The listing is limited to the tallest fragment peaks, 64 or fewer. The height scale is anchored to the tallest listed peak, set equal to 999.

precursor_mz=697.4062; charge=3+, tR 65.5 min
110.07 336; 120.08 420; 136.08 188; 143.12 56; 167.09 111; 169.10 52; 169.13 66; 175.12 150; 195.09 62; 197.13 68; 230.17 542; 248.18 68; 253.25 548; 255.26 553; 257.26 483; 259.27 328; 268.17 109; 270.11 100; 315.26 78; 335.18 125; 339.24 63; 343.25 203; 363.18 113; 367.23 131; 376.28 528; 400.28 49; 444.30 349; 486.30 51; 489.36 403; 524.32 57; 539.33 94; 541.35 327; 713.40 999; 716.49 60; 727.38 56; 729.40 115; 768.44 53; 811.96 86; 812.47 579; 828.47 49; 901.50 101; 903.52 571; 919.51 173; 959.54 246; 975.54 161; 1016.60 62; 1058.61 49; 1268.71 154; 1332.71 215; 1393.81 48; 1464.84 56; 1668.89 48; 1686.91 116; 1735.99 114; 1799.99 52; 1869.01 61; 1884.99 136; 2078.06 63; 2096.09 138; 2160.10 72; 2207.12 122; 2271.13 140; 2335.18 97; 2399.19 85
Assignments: 175.12 (y(1)), 919.51 (y(9)), 343.25 (b(1)), 444.30 (b(2)), 713.40 (b(5)), 812.47 (b(6)), 959.54 (b(7)), 1058.61 (b(8)), 524.32 (y(5)-NH3), 315.26 (a(1)), 268.17 (internal PVA), 270.11 (internal PGD), 110.07 (immonium H), 120.08 (immonium F), 230.17 (cleaved tag)
Peptide call: (+229.16)-LTPGDVFVIPAGH(+15.99)PVAVR
Confidence in the match: about even, 40%
Lower-ranked matches: (+229.16)-LTPGDVFVIP(+15.99)AGHPVAVR (less likely, 30%); something unlisted (less likely, 30%)

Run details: The sample comes from Lathyrus oleraceus subsp. oleraceus. Experimental condition: material: seed protein isolate. Digestion enzyme: trypsin. MS instrument: Q Exactive.